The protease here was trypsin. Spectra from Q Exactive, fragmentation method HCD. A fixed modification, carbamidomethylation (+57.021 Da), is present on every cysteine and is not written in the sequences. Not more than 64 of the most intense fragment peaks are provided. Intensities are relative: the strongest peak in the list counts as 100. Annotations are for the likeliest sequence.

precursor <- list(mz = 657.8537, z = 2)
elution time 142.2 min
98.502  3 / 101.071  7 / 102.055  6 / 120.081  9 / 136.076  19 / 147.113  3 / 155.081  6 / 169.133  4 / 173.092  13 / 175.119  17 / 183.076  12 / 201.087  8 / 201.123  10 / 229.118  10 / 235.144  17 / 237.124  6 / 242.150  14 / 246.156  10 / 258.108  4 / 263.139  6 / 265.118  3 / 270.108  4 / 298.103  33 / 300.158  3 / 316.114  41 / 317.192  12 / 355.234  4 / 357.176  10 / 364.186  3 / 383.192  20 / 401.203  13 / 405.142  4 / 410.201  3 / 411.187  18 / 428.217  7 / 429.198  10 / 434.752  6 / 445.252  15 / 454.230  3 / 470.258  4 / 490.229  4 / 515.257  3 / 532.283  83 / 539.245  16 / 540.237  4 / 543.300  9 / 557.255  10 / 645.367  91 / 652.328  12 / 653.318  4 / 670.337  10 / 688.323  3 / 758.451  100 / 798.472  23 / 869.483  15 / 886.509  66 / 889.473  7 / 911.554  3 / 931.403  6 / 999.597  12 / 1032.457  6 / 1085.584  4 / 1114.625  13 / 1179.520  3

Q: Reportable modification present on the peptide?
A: No reportable modification.

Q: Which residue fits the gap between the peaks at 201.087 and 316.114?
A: The spacing of 115.027 matches aspartate (D), whose residue mass is 115.027.

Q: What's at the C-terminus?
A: It is arginine (R).

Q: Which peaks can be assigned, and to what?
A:
| m/z | ion |
|---|---|
| 175.119 | y1 +R |
| 246.156 | y2 +A |
| 317.192 | y3 +A |
| 445.252 | y4 +Q |
| 532.283 | y5 +S |
| 645.367 | y6 +L |
| 758.451 | y7 +L |
| 886.509 | y8 +Q |
| 999.597 | y9 +L |
| 1114.625 | y10 +D |
| 201.087 | b2 +EA |
| 316.114 | b3 +D |
| 429.198 | b4 +L |
| 557.255 | b5 +Q |
| 670.337 | b6 +L |
| 515.257 | y5-NH3 |
| 869.483 | y8-NH3 |
| 434.752 | y8-H2O++ |
| 183.076 | b2-H2O |
| 298.103 | b3-H2O |
| 411.187 | b4-H2O |
| 539.245 | b5-H2O |
| 652.328 | b6-H2O |
| 653.318 | b6-NH3 |
| 102.055 | a1 |
| 173.092 | a2 |
| 401.203 | a4 |
| 201.123 | LS internal |
| 229.118 | DL internal |
| 242.150 | LQ internal |
| 355.234 | LQL internal |
| 357.176 | DLQ internal |
| 428.217 | ADLQ internal |
| 470.258 | DLQL internal |
| 101.071 | immonium Q |

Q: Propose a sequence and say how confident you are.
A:
#1 EADLQLLSQAAR - very strong
Apparently also in the isolation window: AGEM(ox)LPQALLEK (2+), giving y1 147.113, b3 258.108, b4 405.142, y7 798.472, y8 911.554